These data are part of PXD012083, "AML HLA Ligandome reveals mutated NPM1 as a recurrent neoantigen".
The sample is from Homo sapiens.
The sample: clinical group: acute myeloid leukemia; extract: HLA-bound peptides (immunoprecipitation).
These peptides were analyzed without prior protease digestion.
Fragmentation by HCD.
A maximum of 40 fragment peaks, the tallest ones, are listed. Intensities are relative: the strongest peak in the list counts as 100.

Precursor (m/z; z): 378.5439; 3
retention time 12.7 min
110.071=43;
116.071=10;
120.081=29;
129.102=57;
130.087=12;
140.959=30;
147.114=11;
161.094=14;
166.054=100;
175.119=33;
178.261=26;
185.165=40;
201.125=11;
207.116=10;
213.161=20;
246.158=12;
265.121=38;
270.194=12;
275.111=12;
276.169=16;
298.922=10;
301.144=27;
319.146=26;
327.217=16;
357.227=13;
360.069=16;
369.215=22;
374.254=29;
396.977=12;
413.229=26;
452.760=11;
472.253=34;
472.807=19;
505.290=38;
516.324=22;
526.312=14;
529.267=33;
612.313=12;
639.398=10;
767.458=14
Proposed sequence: TQHQIIHTR 0.99
Modified residues: none; Molecular formula: C48H80N18O14; Calculated monoisotopic mass: 1132.6101 Da; From protein: Zinc finger protein 519 (ZNF519, Q8TB69); Location: 532-540; Observed mass: 1132.610 Da
Peak identities: imm H (110.071); y1 (175.119); y3 (413.229); y2 (276.169); y4 (526.312); y6 (767.458); y7++ (452.760); y5 (639.398); y3++ (207.116)